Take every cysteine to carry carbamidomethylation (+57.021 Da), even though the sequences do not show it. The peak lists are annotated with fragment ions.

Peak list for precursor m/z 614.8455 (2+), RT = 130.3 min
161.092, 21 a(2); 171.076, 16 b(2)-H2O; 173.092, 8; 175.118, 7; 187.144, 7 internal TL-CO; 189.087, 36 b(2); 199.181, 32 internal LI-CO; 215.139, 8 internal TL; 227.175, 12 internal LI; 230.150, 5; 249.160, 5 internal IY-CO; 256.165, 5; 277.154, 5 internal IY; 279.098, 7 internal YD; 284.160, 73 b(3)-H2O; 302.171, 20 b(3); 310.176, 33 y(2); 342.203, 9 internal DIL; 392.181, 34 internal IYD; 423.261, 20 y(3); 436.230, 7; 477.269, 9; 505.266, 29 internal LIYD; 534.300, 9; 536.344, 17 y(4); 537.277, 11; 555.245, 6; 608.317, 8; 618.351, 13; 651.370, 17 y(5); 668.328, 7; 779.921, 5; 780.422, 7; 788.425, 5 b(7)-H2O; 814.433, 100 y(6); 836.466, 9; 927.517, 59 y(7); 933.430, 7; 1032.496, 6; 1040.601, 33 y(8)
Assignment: STLIYDILYK
Confidence: 0.99
Calculated monoisotopic mass: 1227.6751 Da | Matched intensity: 82% | Bond coverage: 7 of 9 | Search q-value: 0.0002 | Neutral mass: 1227.676 Da | Residues the ladder does not order: S1-T2, Y9-K10

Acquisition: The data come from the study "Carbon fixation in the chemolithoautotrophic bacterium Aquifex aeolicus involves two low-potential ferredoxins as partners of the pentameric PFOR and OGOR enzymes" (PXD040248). Sampled organism(s): Aquifex aeolicus. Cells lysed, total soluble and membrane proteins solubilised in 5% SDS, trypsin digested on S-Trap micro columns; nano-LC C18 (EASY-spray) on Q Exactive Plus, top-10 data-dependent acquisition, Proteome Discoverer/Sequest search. Conditions of this sample: strain: VF5; material: cells; medium: SME mineral medium with H2/CO2 and thiosulfate; time: late exponential phase; extract: soluble fraction. Digest: trypsin. Fragmentation technique: HCD.